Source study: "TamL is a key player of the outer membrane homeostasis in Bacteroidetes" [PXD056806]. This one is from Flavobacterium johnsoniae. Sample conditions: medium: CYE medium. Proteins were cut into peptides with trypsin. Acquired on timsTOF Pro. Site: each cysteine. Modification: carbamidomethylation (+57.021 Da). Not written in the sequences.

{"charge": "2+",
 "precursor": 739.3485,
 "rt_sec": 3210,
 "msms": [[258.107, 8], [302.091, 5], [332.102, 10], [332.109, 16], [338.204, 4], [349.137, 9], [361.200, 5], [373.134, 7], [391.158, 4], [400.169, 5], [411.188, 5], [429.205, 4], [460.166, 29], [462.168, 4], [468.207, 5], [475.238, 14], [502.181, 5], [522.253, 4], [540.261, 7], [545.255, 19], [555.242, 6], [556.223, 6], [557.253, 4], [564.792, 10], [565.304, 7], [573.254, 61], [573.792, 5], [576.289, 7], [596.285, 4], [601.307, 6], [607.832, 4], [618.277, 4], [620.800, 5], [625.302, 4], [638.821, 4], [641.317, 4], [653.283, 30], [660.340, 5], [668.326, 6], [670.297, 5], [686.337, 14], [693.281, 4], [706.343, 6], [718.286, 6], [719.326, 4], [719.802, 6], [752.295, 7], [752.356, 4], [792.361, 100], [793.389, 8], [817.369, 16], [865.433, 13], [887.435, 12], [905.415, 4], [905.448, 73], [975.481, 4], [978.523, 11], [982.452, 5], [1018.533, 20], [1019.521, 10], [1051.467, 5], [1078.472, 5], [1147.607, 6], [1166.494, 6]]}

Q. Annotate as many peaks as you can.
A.
EQ internal	258.11
b3	332.11
y2	361.20
b4	460.17
y3	475.24
a5	545.26
b5-H2O	555.24
b5-NH3	556.22
y9-H2O++	564.79
b5	573.25
y9++	573.79
y4	576.29
b6-H2O	668.33
b6	686.34
y6	792.36
y7-H2O	887.44
y7	905.45
y8	1018.53

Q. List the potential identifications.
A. SDEQLISETNWR
Reliability: 0.99
Likely co-fragmented peptide: DADAEIIVGGNYDK, charge 2, m/z 740.35; its peaks: b4 373.13, b5 502.18, y7 752.36, y9 978.52